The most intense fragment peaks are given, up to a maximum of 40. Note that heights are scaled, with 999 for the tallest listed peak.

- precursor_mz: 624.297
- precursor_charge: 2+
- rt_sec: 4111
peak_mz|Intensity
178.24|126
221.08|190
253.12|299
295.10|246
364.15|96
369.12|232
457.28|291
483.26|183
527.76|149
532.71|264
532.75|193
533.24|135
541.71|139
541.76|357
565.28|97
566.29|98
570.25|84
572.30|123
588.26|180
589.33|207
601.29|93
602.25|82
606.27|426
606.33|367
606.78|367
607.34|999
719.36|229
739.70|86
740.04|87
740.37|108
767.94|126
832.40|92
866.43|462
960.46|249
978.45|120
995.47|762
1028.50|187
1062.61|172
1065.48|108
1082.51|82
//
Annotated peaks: 253.12: y_2, 364.15: y_3-H2O, 532.75: b_8-H2O^2, 533.24: b_8-NH3^2, 541.76: b_8^2, 572.30: b_4, 719.36: b_5, 832.40: y_6, 866.43: b_6, 960.46: y_7, 978.45: b_7-NH3, 995.47: b_7, 1065.48: b_8-NH3, 1082.51: b_8
Top candidate: WTQRFFESF (0.99)
Chemical formula: C61H78N14O15
Intensity explained: 37%
Cleavages seen: 7 of 8
Observed mass: 1246.579 Da
Order not shown by the fragments: W1-T2

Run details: organism=Homo sapiens. Sample conditions: material: CD34-enriched hematopoietic progenitor cells from mobilized blood; clinical group: benign (no hematological malignancy); extract: HLA class I peptides (W6/32 immunoaffinity); method: nano-LC-MS/MS, Orbitrap Fusion Lumos, CID, positive. A protease was not used on the sample before the peptides were measured. Ions fragmented via CID.